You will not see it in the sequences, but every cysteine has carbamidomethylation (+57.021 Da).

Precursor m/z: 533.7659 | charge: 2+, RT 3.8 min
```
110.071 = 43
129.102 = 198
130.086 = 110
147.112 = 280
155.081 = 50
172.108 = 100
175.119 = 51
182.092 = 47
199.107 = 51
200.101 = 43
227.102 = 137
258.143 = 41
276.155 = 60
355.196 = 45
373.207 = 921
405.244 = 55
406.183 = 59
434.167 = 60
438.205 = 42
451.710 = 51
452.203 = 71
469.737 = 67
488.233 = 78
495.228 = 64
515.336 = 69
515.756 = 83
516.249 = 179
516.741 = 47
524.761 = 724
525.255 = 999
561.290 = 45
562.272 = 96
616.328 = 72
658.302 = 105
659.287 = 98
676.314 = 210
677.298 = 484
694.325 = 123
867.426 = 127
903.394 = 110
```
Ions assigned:
147.112  y1
276.155  y2
373.207  y3
488.233  y4
616.328  y5
867.426  y8
469.737  y9++
200.101  b2
694.325  b7
129.102  y1-H2O
130.086  y1-NH3
258.143  y2-H2O
355.196  y3-H2O
182.092  b2-H2O
561.290  b6-H2O
562.272  b6-NH3
676.314  b7-H2O
677.298  b7-NH3
903.394  b9-NH3
451.710  b9-H2O++
452.203  b9-NH3++
172.108  a2
524.761  parent-H2O++
525.255  parent-NH3++
199.107  internal PE-CO
227.102  internal PE
438.205  internal GHKD
110.071  H immonium
Interpretation: QAGGHKDPEK, probability 0.99
Modifications: none
Calculated mass: 1065.5203 Da
Error: -2.9 ppm
Intensity explained: 85%
Backbone bonds with an ion: 7 of 9
From protein: Tubulin-specific chaperone E (TBCE, Q15813)
Species: Homo sapiens
Precursor neutral mass: 1065.517 Da
Residues the ladder does not order: G3-H5

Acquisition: organism=Homo sapiens. Sample conditions: material: cell line; strain: 59M. Proteolysis: trypsin. Fragmented by HCD.